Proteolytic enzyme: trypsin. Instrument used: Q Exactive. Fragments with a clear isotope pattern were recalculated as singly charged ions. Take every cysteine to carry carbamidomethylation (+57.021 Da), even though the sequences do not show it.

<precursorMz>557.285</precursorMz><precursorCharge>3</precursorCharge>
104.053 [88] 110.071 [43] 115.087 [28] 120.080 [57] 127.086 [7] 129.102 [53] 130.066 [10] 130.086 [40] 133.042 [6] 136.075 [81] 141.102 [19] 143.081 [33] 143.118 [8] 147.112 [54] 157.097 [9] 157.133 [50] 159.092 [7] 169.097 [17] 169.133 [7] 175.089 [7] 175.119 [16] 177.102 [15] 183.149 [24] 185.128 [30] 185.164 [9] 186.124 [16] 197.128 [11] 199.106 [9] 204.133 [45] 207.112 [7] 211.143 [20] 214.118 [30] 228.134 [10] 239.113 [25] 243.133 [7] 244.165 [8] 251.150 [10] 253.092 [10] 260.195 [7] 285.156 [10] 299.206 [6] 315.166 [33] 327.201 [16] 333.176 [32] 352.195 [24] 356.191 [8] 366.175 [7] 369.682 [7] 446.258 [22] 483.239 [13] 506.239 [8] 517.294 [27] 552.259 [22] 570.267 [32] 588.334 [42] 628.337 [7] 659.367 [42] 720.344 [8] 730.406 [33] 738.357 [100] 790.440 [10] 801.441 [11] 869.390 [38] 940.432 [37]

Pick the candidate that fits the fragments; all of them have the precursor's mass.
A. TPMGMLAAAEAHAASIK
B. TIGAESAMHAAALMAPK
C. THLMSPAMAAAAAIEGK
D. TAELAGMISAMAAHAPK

Answer: C

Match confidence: 0.99
Fragment assignments: 104.053 = Imm-M, 110.071 = Imm-H, 115.087 = int. AA-CO, 129.102 = y1-H2O, 130.086 = y1-NH3, 141.102 = int. PA-CO, 143.081 = int. AA, 147.112 = y1, 157.133 = int. AI-CO, 169.097 = int. PA, 185.128 = int. AI, 186.124 = y2-H2O, 204.133 = y2, 214.118 = int. AAA, 239.113 = b2, 243.133 = int. IE, 251.150 = int. HL, 285.156 = int. AAAA, 315.166 = y3-H2O, 327.201 = int. AAAI, 333.176 = y3, 352.195 = b3, 369.682 = b7^2, 446.258 = y4, 483.239 = b4, 506.239 = b10^2, 517.294 = y5, 552.259 = b5-H2O, 570.267 = b5, 588.334 = y6, 659.367 = y7, 720.344 = b7-H2O, 730.406 = y8, 738.357 = b7, 801.441 = y9, 869.390 = b8, 940.432 = b9